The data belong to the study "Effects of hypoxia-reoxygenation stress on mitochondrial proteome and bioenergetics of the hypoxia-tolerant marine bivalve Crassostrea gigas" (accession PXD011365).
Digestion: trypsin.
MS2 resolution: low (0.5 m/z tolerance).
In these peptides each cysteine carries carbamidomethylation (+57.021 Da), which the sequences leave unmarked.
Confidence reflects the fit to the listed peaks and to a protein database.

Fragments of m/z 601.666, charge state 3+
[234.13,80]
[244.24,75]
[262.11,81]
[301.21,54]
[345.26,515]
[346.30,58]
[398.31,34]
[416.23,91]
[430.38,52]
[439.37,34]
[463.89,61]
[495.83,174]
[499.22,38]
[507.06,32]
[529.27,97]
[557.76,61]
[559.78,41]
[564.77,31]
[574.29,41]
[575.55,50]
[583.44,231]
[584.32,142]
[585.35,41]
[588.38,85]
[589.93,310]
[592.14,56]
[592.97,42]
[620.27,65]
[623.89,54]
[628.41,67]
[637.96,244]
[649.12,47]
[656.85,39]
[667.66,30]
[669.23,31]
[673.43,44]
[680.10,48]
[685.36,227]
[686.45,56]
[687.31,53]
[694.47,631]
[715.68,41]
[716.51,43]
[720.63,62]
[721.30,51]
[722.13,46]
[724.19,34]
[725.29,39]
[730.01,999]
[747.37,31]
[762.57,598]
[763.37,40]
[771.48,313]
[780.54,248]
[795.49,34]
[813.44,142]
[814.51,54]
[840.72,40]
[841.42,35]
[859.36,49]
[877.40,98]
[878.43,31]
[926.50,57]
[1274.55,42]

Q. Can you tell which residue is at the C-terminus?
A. Residue: lysine (K).

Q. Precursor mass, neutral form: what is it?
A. 1801.976 Da; that is (m/z − 1.00728) times 3.

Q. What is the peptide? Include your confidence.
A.
- NFGGMIGSILQGVLATPK, probability 0.99

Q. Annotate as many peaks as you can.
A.
244.24,y_2
345.26,y_3
416.23,y_4
529.27,y_5
628.41,y_6
685.36,y_7
813.44,y_8
926.50,y_9
463.89,y_9++
649.12,y_13++
771.48,y_16++
262.11,b_2
620.27,b_6
877.40,b_9
439.37,b_9++
495.83,b_10++
559.78,b_11++
588.38,b_12++
1274.55,b_13
637.96,b_13++
694.47,b_14++
730.01,b_15++
780.54,b_16++
795.49,y_8-H2O
583.44,y_12-H2O++
762.57,y_16-H2O++
301.21,b_3-H2O
747.37,b_8-NH3
859.36,b_9-H2O
234.13,a_2
686.45,y_7 M+1
814.51,y_8 M+1
878.43,b_9 M+1

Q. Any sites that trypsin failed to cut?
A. Missed cleavages: none.

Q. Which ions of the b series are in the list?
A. b2, b6, b9, b10, b11, b12, b13, b14, b15 and b16.

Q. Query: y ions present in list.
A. y2, y3, y4, y5, y6, y7, y8, y9, y13 and y16.

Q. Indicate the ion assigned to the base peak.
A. Assignment for m/z 730.01: b_15++, i.e. the first 15 residues (NFGGMIGSILQGVLA), charge 2+.